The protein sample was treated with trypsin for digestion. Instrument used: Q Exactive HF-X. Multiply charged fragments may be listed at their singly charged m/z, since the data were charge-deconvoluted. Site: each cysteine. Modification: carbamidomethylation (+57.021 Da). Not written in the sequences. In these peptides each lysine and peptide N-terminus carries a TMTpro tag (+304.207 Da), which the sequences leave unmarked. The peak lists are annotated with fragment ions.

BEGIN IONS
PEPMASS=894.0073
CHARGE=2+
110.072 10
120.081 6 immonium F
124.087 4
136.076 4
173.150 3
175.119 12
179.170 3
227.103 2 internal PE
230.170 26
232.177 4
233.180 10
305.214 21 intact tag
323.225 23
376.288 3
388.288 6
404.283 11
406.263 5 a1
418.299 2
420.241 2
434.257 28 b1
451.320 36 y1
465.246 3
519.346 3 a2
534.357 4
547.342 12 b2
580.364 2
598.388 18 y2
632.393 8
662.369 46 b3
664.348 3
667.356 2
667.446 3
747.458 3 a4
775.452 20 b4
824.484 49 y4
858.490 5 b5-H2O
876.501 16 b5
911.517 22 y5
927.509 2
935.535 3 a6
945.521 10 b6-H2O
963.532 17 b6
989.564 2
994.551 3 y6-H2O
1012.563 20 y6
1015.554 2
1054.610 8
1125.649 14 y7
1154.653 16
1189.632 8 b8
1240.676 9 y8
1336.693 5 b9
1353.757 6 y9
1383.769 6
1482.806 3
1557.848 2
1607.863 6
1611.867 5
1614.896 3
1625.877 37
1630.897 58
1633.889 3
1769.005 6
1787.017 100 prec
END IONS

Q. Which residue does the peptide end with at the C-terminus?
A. Lysine [K].

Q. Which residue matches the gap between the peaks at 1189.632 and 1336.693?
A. The separation is 147.061, consistent with phenylalanine (F) at residue mass 147.068.

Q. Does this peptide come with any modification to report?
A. No, none to report.

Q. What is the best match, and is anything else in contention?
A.
1) EIDITSPEFK - 99%

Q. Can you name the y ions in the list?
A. y1, y2, y4, y5, y6, y7, y8 and y9.

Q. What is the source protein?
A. Neuroblast differentiation-associated protein AHNAK-like (LOC103049786, A0A9F3QUL8), residues 172 to 181.